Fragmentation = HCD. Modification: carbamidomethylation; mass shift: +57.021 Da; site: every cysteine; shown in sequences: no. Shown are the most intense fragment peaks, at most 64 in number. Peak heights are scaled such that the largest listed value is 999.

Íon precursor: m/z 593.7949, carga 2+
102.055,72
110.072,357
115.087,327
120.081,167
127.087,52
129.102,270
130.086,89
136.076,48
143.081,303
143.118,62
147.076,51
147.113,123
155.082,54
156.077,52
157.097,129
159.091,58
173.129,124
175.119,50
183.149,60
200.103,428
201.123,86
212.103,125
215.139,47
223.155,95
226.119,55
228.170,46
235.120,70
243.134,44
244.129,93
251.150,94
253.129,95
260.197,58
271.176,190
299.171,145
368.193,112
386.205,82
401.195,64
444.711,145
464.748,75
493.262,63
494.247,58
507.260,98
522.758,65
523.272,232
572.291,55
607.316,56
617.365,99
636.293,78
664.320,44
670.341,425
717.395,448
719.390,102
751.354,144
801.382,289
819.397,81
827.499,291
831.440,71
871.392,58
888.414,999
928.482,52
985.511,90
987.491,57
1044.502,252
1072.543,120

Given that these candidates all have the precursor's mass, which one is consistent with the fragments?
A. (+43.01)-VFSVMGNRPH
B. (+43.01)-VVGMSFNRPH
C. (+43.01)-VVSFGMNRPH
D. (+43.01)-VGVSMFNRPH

D, namely (+43.01)-VGVSMFNRPH.

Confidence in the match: high, 99%
Identified fragments: {"110.072": "H immonium", "115.087": "a1", "120.081": "F immonium", "129.102": "int. GV-CO", "143.081": "b1", "156.077": "y1", "157.097": "int. GV", "200.103": "b2", "226.119": "int. GVS-H2O", "235.120": "y2-H2O", "244.129": "int. GVS", "253.129": "y2", "271.176": "a3", "299.171": "b3", "368.193": "b4-H2O", "386.205": "b4", "401.195": "y6++", "444.711": "y7++", "494.247": "y8++", "522.758": "y9++", "523.272": "y4", "670.341": "y5", "801.382": "y6", "871.392": "y7-NH3", "888.414": "y7", "987.491": "y8", "1044.502": "y9"}